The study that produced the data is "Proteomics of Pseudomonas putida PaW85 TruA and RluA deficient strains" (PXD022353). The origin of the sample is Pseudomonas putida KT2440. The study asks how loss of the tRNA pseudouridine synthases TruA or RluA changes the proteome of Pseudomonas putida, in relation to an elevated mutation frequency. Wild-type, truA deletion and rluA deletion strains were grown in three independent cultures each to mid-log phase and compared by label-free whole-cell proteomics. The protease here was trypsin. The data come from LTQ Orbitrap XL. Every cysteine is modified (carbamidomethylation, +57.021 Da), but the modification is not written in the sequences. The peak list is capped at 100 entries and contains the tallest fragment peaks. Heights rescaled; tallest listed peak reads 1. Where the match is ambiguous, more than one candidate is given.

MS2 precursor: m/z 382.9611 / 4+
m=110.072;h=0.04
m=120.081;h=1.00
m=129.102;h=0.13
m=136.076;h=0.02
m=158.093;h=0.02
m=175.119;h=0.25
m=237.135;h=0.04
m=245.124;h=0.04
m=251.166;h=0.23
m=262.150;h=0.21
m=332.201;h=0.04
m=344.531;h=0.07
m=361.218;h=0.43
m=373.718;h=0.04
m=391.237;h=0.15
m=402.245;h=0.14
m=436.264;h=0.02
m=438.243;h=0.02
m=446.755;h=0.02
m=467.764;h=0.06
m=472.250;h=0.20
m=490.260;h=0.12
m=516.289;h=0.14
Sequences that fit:
1) KAVHINTQFEVSR, probability 99%
Elemental formula: C67H109N21O20 | Share of listed intensity explained: 72% | Cleavages seen: 7 of 12 | From protein: Probable malate:quinone oxidoreductase 1 (mqo1, Q88PU7) | Position in protein: 79-91 | Protein's organism: Pseudomonas putida | Order not shown by the fragments: K1-H4, I5-N6, T7-Q8
Annotated peaks: 110.072 imm. H; 120.081 imm. F; 158.093 y1-NH3; 175.119 y1; 237.135 int. VH; 245.124 y2-NH3; 262.150 y2; 332.201 b6(2+); 361.218 y3; 373.718 b7-H2O(2+); 436.264 b4; 438.243 b8-NH3(2+); 446.755 b8(2+); 472.250 y4-H2O; 490.260 y4